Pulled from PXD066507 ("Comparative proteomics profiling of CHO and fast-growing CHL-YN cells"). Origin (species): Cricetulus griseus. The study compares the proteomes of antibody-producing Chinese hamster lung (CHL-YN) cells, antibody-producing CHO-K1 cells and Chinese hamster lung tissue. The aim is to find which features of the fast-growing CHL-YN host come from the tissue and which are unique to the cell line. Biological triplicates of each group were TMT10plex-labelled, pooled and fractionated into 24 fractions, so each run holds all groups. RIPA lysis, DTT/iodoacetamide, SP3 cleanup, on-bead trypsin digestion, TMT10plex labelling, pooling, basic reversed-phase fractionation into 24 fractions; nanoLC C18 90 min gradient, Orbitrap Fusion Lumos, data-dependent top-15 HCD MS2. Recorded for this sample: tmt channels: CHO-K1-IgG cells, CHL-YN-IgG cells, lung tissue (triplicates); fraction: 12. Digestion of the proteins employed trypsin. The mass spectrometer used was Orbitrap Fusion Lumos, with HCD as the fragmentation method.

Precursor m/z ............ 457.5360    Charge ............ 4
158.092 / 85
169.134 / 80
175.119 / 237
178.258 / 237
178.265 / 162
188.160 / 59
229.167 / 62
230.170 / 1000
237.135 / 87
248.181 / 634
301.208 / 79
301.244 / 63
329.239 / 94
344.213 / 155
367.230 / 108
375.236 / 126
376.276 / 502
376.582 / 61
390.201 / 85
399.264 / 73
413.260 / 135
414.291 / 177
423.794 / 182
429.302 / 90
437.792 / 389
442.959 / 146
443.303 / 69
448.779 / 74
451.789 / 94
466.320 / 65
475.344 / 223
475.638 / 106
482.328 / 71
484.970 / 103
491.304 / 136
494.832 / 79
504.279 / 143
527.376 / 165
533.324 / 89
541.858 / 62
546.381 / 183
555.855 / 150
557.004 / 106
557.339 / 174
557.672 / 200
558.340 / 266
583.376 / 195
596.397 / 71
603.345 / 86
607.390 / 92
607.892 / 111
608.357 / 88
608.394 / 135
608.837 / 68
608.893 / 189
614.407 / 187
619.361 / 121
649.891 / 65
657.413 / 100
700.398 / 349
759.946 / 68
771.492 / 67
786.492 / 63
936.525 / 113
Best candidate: [TMT6plex]-VTSK[TMT6plex]PRPVELSR 0.99
PTMs: a TMT 6/10/11-plex tag on the N-terminus and a TMT 6/10/11-plex tag on K4
Intensity explained: 30%
Backbone bonds with an ion: 7 of 11
Precursor neutral mass: 1826.115 Da
Order taken from the database: T2-K4, P5-R6, L10-S11
Identified fragments: y1-17 at 158.092, y1 at 175.119, intact tag at 230.170, a1 at 301.244, b1 at 329.239, y3 at 375.236, b6(3+) at 376.582, b4(2+) at 437.792, b9(3+) at 484.970, y4 at 504.279, b6-17(2+) at 555.855, y5 at 603.345, y6 at 700.398, y8-17 at 936.525